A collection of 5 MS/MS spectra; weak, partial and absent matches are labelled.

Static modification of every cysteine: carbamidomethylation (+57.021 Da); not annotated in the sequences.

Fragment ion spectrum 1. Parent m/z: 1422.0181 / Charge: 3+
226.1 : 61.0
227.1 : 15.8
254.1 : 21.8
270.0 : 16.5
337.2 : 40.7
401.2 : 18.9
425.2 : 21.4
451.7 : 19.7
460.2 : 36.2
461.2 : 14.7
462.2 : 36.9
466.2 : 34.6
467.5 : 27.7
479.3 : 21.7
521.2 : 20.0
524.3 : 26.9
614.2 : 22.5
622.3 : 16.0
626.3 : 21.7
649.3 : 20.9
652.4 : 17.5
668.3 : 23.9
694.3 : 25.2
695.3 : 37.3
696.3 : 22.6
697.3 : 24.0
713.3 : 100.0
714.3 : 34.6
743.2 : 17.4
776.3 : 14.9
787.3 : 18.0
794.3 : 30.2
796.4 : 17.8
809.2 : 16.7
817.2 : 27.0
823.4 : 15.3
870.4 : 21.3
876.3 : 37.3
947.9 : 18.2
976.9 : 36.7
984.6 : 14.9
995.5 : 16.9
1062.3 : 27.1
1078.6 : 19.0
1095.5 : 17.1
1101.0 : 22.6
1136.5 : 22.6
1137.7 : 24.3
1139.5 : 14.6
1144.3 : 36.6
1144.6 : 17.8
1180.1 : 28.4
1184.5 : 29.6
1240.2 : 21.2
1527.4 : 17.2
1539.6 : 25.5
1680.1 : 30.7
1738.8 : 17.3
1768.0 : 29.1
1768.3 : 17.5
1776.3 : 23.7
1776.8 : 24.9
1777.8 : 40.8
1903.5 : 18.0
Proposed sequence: M[Oxidation]SPQPGVPPEEAGAAVAAESSTGTWTTVWTDLLTDLDRYK (tentative)
Peak labels:
226.1 : 61.0 (n/a)
227.1 : 15.8 (n/a)
254.1 : 21.8 (n/a)
270.0 : 16.5 (n/a)
337.2 : 40.7 (n/a)
401.2 : 18.9 (n/a)
425.2 : 21.4 (n/a)
451.7 : 19.7 (n/a)
460.2 : 36.2 (b4)
461.2 : 14.7 (b4 isotope)
462.2 : 36.9 (n/a)
466.2 : 34.6 (y3)
467.5 : 27.7 (n/a)
479.3 : 21.7 (n/a)
521.2 : 20.0 (n/a)
524.3 : 26.9 (n/a)
614.2 : 22.5 (b6)
622.3 : 16.0 (n/a)
626.3 : 21.7 (y10++)
649.3 : 20.9 (n/a)
652.4 : 17.5 (n/a)
668.3 : 23.9 (n/a)
694.3 : 25.2 (y5)
695.3 : 37.3 (b7-H2O)
696.3 : 22.6 (n/a)
697.3 : 24.0 (n/a)
713.3 : 100.0 (b7)
714.3 : 34.6 (b7 isotope)
743.2 : 17.4 (n/a)
776.3 : 14.9 (n/a)
787.3 : 18.0 (n/a)
794.3 : 30.2 (n/a)
796.4 : 17.8 (n/a)
809.2 : 16.7 (y6)
817.2 : 27.0 (n/a)
823.4 : 15.3 (n/a)
870.4 : 21.3 (n/a)
876.3 : 37.3 (n/a)
947.9 : 18.2 (n/a)
976.9 : 36.7 (n/a)
984.6 : 14.9 (n/a)
995.5 : 16.9 (n/a)
1062.3 : 27.1 (n/a)
1078.6 : 19.0 (n/a)
1095.5 : 17.1 (n/a)
1101.0 : 22.6 (n/a)
1136.5 : 22.6 (y9)
1137.7 : 24.3 (n/a)
1139.5 : 14.6 (n/a)
1144.3 : 36.6 (n/a)
1144.6 : 17.8 (n/a)
1180.1 : 28.4 (n/a)
1184.5 : 29.6 (n/a)
1240.2 : 21.2 (n/a)
1527.4 : 17.2 (n/a)
1539.6 : 25.5 (n/a)
1680.1 : 30.7 (n/a)
1738.8 : 17.3 (y14)
1768.0 : 29.1 (n/a)
1768.3 : 17.5 (n/a)
1776.3 : 23.7 (y33++)
1776.8 : 24.9 (n/a)
1777.8 : 40.8 (n/a)
1903.5 : 18.0 (n/a)

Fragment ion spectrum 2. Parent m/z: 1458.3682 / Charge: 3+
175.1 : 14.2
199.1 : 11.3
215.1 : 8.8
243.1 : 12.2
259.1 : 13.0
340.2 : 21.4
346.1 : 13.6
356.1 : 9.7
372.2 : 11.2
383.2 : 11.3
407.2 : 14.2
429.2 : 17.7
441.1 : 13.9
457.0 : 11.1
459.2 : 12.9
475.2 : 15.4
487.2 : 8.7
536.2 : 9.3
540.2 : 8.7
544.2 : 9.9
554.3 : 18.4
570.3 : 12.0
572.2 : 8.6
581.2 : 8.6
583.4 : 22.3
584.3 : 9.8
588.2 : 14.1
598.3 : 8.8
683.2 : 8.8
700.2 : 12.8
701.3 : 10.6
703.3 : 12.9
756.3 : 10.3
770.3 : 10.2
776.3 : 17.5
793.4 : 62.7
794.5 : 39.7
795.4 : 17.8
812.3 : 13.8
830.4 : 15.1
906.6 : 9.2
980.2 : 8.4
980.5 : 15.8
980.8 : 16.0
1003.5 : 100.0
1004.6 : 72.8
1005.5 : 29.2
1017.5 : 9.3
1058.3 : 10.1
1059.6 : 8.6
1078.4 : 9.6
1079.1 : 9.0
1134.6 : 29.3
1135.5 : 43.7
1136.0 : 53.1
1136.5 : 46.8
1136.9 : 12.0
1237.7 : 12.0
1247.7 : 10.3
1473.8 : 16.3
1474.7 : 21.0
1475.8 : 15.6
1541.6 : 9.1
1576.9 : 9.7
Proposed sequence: ELLSEEELDAVGAGDQGLM[Oxidation]FGFACNETPELMPLPISLAHR (good)
Modifications: oxidation on M19 | Elemental formula: C190H298N48O64S3 | Precursor error: +2.9 ppm | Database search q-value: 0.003 | From protein: S-adenosylmethionine synthase (metK, Q10VU5) | Protein positions: 116-155 | Residues the ladder does not order: E1-L2, S4-E5, L8-D9, A10-T27, P28-E29, P34-I35, S36-L37, A38-H39
Peak labels:
175.1 : 14.2 (y1)
199.1 : 11.3 (n/a)
215.1 : 8.8 (a2)
243.1 : 12.2 (b2)
259.1 : 13.0 (n/a)
340.2 : 21.4 (n/a)
346.1 : 13.6 (n/a)
356.1 : 9.7 (b3)
372.2 : 11.2 (n/a)
383.2 : 11.3 (y3)
407.2 : 14.2 (n/a)
429.2 : 17.7 (n/a)
441.1 : 13.9 (n/a)
457.0 : 11.1 (n/a)
459.2 : 12.9 (n/a)
475.2 : 15.4 (n/a)
487.2 : 8.7 (n/a)
536.2 : 9.3 (n/a)
540.2 : 8.7 (n/a)
544.2 : 9.9 (n/a)
554.3 : 18.4 (b5-H2O)
570.3 : 12.0 (n/a)
572.2 : 8.6 (b5)
581.2 : 8.6 (n/a)
583.4 : 22.3 (y5)
584.3 : 9.8 (y5 isotope)
588.2 : 14.1 (n/a)
598.3 : 8.8 (n/a)
683.2 : 8.8 (n/a)
700.2 : 12.8 (n/a)
701.3 : 10.6 (n/a)
703.3 : 12.9 (n/a)
756.3 : 10.3 (n/a)
770.3 : 10.2 (n/a)
776.3 : 17.5 (n/a)
793.4 : 62.7 (y7)
794.5 : 39.7 (y7 isotope)
795.4 : 17.8 (n/a)
812.3 : 13.8 (b7-H2O)
830.4 : 15.1 (b7)
906.6 : 9.2 (y8)
980.2 : 8.4 (n/a)
980.5 : 15.8 (n/a)
980.8 : 16.0 (n/a)
1003.5 : 100.0 (y9)
1004.6 : 72.8 (y9 isotope)
1005.5 : 29.2 (n/a)
1017.5 : 9.3 (n/a)
1058.3 : 10.1 (b9)
1059.6 : 8.6 (n/a)
1078.4 : 9.6 (n/a)
1079.1 : 9.0 (n/a)
1134.6 : 29.3 (y10)
1135.5 : 43.7 (n/a)
1136.0 : 53.1 (n/a)
1136.5 : 46.8 (n/a)
1136.9 : 12.0 (n/a)
1237.7 : 12.0 (n/a)
1247.7 : 10.3 (y11)
1473.8 : 16.3 (y13)
1474.7 : 21.0 (n/a)
1475.8 : 15.6 (n/a)
1541.6 : 9.1 (n/a)
1576.9 : 9.7 (n/a)

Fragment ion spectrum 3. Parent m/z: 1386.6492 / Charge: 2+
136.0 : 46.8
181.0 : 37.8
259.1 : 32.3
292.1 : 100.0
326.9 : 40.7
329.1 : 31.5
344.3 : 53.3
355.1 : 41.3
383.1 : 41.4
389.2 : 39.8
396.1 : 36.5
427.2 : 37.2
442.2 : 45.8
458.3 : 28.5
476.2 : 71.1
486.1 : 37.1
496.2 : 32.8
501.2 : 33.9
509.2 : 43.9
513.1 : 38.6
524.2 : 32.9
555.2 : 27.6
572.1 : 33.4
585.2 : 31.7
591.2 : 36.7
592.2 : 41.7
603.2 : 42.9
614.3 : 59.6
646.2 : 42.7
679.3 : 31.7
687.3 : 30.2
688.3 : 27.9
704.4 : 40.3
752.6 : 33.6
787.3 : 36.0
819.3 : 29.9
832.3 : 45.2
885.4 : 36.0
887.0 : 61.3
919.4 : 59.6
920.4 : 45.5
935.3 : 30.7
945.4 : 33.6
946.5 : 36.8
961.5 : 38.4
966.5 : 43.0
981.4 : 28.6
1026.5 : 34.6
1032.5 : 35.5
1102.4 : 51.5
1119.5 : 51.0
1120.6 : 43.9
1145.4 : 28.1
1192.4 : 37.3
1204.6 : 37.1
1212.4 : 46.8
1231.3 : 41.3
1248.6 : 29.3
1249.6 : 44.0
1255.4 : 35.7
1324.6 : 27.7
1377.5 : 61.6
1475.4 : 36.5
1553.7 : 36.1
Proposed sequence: YQSQLEETMATLEESLSQLDSNQK (good)
Modifications: none | Elemental formula: C115H186N30O47S | Precursor error: +1.1 ppm | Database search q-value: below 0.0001 | From protein: Chromosome segregation ATPase-like protein (Tery_1496, Q115P1) | Protein positions: 269-292 | Residues the ladder does not order: Y1-Q2, S3-E13, N22-K24
Peak labels:
136.0 : 46.8 (n/a)
181.0 : 37.8 (n/a)
259.1 : 32.3 (n/a)
292.1 : 100.0 (b2)
326.9 : 40.7 (n/a)
329.1 : 31.5 (n/a)
344.3 : 53.3 (n/a)
355.1 : 41.3 (n/a)
383.1 : 41.4 (n/a)
389.2 : 39.8 (y3)
396.1 : 36.5 (n/a)
427.2 : 37.2 (n/a)
442.2 : 45.8 (n/a)
458.3 : 28.5 (y4-H2O)
476.2 : 71.1 (y4)
486.1 : 37.1 (n/a)
496.2 : 32.8 (n/a)
501.2 : 33.9 (n/a)
509.2 : 43.9 (n/a)
513.1 : 38.6 (n/a)
524.2 : 32.9 (n/a)
555.2 : 27.6 (n/a)
572.1 : 33.4 (n/a)
585.2 : 31.7 (n/a)
591.2 : 36.7 (y5)
592.2 : 41.7 (n/a)
603.2 : 42.9 (n/a)
614.3 : 59.6 (n/a)
646.2 : 42.7 (n/a)
679.3 : 31.7 (n/a)
687.3 : 30.2 (n/a)
688.3 : 27.9 (n/a)
704.4 : 40.3 (y6)
752.6 : 33.6 (n/a)
787.3 : 36.0 (n/a)
819.3 : 29.9 (n/a)
832.3 : 45.2 (y7)
885.4 : 36.0 (n/a)
887.0 : 61.3 (n/a)
919.4 : 59.6 (y8)
920.4 : 45.5 (n/a)
935.3 : 30.7 (n/a)
945.4 : 33.6 (n/a)
946.5 : 36.8 (n/a)
961.5 : 38.4 (n/a)
966.5 : 43.0 (n/a)
981.4 : 28.6 (n/a)
1026.5 : 34.6 (n/a)
1032.5 : 35.5 (y9)
1102.4 : 51.5 (n/a)
1119.5 : 51.0 (y10)
1120.6 : 43.9 (y10 isotope)
1145.4 : 28.1 (n/a)
1192.4 : 37.3 (n/a)
1204.6 : 37.1 (n/a)
1212.4 : 46.8 (n/a)
1231.3 : 41.3 (n/a)
1248.6 : 29.3 (y11)
1249.6 : 44.0 (n/a)
1255.4 : 35.7 (n/a)
1324.6 : 27.7 (n/a)
1377.5 : 61.6 (n/a)
1475.4 : 36.5 (n/a)
1553.7 : 36.1 (n/a)

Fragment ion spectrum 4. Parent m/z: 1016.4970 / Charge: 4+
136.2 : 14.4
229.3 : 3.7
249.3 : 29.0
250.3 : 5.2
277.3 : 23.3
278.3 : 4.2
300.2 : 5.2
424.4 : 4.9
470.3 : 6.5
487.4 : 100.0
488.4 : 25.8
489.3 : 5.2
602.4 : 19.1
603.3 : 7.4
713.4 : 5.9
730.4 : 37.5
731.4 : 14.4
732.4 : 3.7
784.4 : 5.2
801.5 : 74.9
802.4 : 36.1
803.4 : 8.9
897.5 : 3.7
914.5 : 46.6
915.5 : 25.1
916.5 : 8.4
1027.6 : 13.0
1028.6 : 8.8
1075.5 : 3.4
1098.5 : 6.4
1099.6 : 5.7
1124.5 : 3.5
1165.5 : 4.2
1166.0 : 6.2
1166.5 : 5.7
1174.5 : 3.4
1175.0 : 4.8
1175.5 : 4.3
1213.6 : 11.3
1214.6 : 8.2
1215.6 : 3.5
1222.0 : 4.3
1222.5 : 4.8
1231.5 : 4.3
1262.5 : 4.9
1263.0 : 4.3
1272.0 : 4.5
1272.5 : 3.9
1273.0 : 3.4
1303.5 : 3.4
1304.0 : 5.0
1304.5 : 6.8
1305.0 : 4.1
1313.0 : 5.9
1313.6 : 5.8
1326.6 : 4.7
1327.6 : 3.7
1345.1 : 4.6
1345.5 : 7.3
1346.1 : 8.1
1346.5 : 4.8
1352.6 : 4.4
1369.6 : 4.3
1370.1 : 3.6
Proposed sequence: YLFTSESVTEGHPDKICDQISDTIIDAILAQDPQSR (good)
Modifications: only the fixed ones | Elemental formula: C175H276N46O63S | Precursor error: +1.5 ppm | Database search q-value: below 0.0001 | From protein: S-adenosylmethionine synthase (metK, Q10VU5) | Protein positions: 5-40 | Residues the ladder does not order: Y1-L2, T4-I24, P33-R36
Peak labels:
136.2 : 14.4 (immonium Y)
229.3 : 3.7 (n/a)
249.3 : 29.0 (a2)
250.3 : 5.2 (n/a)
277.3 : 23.3 (b2)
278.3 : 4.2 (n/a)
300.2 : 5.2 (n/a)
424.4 : 4.9 (b3)
470.3 : 6.5 (y4-NH3)
487.4 : 100.0 (y4)
488.4 : 25.8 (y4 isotope)
489.3 : 5.2 (n/a)
602.4 : 19.1 (y5)
603.3 : 7.4 (y5 isotope)
713.4 : 5.9 (n/a)
730.4 : 37.5 (y6)
731.4 : 14.4 (y6 isotope)
732.4 : 3.7 (n/a)
784.4 : 5.2 (y7-NH3)
801.5 : 74.9 (y7)
802.4 : 36.1 (y7 isotope)
803.4 : 8.9 (n/a)
897.5 : 3.7 (y8-NH3)
914.5 : 46.6 (y8)
915.5 : 25.1 (y8 isotope)
916.5 : 8.4 (n/a)
1027.6 : 13.0 (y9)
1028.6 : 8.8 (n/a)
1075.5 : 3.4 (n/a)
1098.5 : 6.4 (y10)
1099.6 : 5.7 (n/a)
1124.5 : 3.5 (n/a)
1165.5 : 4.2 (n/a)
1166.0 : 6.2 (n/a)
1166.5 : 5.7 (n/a)
1174.5 : 3.4 (n/a)
1175.0 : 4.8 (n/a)
1175.5 : 4.3 (n/a)
1213.6 : 11.3 (y11)
1214.6 : 8.2 (n/a)
1215.6 : 3.5 (n/a)
1222.0 : 4.3 (n/a)
1222.5 : 4.8 (n/a)
1231.5 : 4.3 (n/a)
1262.5 : 4.9 (n/a)
1263.0 : 4.3 (n/a)
1272.0 : 4.5 (n/a)
1272.5 : 3.9 (n/a)
1273.0 : 3.4 (n/a)
1303.5 : 3.4 (n/a)
1304.0 : 5.0 (n/a)
1304.5 : 6.8 (n/a)
1305.0 : 4.1 (n/a)
1313.0 : 5.9 (n/a)
1313.6 : 5.8 (n/a)
1326.6 : 4.7 (y12)
1327.6 : 3.7 (y12 isotope)
1345.1 : 4.6 (n/a)
1345.5 : 7.3 (n/a)
1346.1 : 8.1 (n/a)
1346.5 : 4.8 (n/a)
1352.6 : 4.4 (n/a)
1369.6 : 4.3 (n/a)
1370.1 : 3.6 (n/a)

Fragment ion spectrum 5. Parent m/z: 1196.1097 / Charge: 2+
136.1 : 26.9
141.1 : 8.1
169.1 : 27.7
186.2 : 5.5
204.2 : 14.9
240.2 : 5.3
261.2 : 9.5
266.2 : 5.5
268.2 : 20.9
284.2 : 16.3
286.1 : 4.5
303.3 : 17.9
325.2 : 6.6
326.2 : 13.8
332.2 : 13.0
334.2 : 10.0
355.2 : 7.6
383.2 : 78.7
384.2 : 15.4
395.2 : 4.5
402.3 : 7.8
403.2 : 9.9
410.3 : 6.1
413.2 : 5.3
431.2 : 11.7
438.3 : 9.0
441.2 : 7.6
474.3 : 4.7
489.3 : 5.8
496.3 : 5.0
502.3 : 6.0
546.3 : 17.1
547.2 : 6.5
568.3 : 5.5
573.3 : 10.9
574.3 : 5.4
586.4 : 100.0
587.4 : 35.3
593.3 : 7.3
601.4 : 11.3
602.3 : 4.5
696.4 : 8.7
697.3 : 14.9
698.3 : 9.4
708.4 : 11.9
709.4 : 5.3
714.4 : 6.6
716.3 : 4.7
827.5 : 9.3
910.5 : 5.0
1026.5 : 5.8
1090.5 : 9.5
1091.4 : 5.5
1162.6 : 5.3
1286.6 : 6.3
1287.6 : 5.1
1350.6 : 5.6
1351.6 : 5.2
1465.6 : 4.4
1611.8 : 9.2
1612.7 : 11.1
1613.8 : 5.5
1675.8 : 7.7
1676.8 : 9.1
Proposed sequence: GIYPAVDPLDSTSTM[Oxidation]LQPSVVGK (firm)
Modifications: oxidation on M15 | Elemental formula: C105H171N25O36S | Precursor error: +0.4 ppm | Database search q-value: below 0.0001 | From protein: ATP synthase subunit beta (atpD, Q10Z38) | Protein positions: 350-372 | Residues the ladder does not order: G1-Y3, P8-L9, S11-T12, S13-M15, G22-K23
Peak labels:
136.1 : 26.9 (immonium Y)
141.1 : 8.1 (n/a)
169.1 : 27.7 (n/a)
186.2 : 5.5 (y2-H2O)
204.2 : 14.9 (y2)
240.2 : 5.3 (n/a)
261.2 : 9.5 (n/a)
266.2 : 5.5 (n/a)
268.2 : 20.9 (n/a)
284.2 : 16.3 (n/a)
286.1 : 4.5 (y3-NH3)
303.3 : 17.9 (y3)
325.2 : 6.6 (n/a)
326.2 : 13.8 (n/a)
332.2 : 13.0 (n/a)
334.2 : 10.0 (b3)
355.2 : 7.6 (n/a)
383.2 : 78.7 (n/a)
384.2 : 15.4 (n/a)
395.2 : 4.5 (n/a)
402.3 : 7.8 (y4)
403.2 : 9.9 (a4)
410.3 : 6.1 (n/a)
413.2 : 5.3 (b4-H2O)
431.2 : 11.7 (b4)
438.3 : 9.0 (n/a)
441.2 : 7.6 (n/a)
474.3 : 4.7 (a5)
489.3 : 5.8 (y5)
496.3 : 5.0 (n/a)
502.3 : 6.0 (b5)
546.3 : 17.1 (n/a)
547.2 : 6.5 (n/a)
568.3 : 5.5 (y6-H2O)
573.3 : 10.9 (a6)
574.3 : 5.4 (n/a)
586.4 : 100.0 (y6)
587.4 : 35.3 (y6 isotope)
593.3 : 7.3 (n/a)
601.4 : 11.3 (b6)
602.3 : 4.5 (b6 isotope)
696.4 : 8.7 (y7-H2O)
697.3 : 14.9 (y7-NH3)
698.3 : 9.4 (n/a)
708.4 : 11.9 (n/a)
709.4 : 5.3 (n/a)
714.4 : 6.6 (y7)
716.3 : 4.7 (b7)
827.5 : 9.3 (y8)
910.5 : 5.0 (n/a)
1026.5 : 5.8 (n/a)
1090.5 : 9.5 (n/a)
1091.4 : 5.5 (n/a)
1162.6 : 5.3 (y11)
1286.6 : 6.3 (n/a)
1287.6 : 5.1 (n/a)
1350.6 : 5.6 (y13)
1351.6 : 5.2 (y13 isotope)
1465.6 : 4.4 (y14)
1611.8 : 9.2 (n/a)
1612.7 : 11.1 (n/a)
1613.8 : 5.5 (n/a)
1675.8 : 7.7 (y16)
1676.8 : 9.1 (y16 isotope)

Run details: Sample origin: Trichodesmium erythraeum IMS101. Sample conditions: strain: IMS101. Protease used: trypsin. The mass spectrometer used for acquisition was Orbitrap Fusion. MS2 resolution: low (0.5 m/z tolerance).